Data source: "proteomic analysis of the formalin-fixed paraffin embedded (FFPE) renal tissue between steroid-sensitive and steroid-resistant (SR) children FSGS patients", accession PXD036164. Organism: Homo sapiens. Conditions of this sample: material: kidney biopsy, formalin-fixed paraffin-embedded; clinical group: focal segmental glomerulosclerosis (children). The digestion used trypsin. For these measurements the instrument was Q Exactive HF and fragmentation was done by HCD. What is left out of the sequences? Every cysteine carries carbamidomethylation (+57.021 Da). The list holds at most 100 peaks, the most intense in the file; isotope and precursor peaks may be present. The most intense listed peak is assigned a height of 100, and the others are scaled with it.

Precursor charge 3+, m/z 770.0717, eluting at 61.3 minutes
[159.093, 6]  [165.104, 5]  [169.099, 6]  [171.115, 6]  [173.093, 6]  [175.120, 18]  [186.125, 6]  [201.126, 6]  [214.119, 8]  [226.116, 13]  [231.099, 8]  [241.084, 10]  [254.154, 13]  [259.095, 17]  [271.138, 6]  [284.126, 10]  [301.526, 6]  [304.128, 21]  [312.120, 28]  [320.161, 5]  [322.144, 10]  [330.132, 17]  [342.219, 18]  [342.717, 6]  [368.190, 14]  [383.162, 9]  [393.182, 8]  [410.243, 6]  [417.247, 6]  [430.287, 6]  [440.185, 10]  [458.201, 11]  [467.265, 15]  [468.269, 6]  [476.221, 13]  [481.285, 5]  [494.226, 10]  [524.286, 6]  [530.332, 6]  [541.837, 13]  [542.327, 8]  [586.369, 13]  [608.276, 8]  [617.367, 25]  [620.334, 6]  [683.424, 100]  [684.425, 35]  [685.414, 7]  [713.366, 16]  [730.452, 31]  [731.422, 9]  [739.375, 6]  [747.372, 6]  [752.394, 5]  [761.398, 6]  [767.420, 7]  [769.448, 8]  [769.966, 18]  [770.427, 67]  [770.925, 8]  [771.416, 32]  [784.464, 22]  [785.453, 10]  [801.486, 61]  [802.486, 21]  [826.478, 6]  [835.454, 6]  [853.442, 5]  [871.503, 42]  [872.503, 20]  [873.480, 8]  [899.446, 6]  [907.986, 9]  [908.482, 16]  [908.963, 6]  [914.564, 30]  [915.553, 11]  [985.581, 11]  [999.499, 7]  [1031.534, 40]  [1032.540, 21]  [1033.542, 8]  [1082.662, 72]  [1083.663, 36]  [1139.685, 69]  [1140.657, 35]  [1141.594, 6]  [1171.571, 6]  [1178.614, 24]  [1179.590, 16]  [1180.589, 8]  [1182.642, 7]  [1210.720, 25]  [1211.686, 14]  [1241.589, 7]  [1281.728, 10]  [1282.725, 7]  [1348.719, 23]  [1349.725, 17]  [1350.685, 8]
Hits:
#1 SSFATPGVNVGLFCSTPGVALAR	secure, 99%
Chemical formula: C102H162N28O31S
Share of listed intensity explained: 34%
Bond coverage: 12 of 22
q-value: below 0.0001
Measured neutral mass: 2307.193 Da
Assignments: y1 at 175.12, b3-H2O at 304.13, internal FAT at 320.16, b3 at 322.14, y7²⁺ at 342.22, y7²⁺ 13C at 342.72, b4 at 393.18, internal PGVNV at 467.27, internal PGVNV 13C at 468.27, b5-H2O at 476.22, b5 at 494.23, internal PGVNVG at 524.29, y6 at 586.37, y7 at 683.42, y7 13C at 684.43, b8 at 747.37, y8 at 784.46, y9 at 871.50, y9 13C at 872.50, y18²⁺ at 907.99, y18²⁺ 13C at 908.48, b11-H2O at 999.50, y10 at 1031.53, y10 13C at 1032.54, y10 13C2 at 1033.54, y11 at 1178.61, y13 at 1348.72, y13 13C at 1349.73
Probably co-isolated: EEAAGPALALSLIER/2 at m/z 770.43, with b2 at 259.10, b3 at 330.13, y3 at 417.25, y4 at 530.33, y5 at 617.37, y6 at 730.45, y7 at 801.49, y10 at 1082.66, y11 at 1139.69, y12 at 1210.72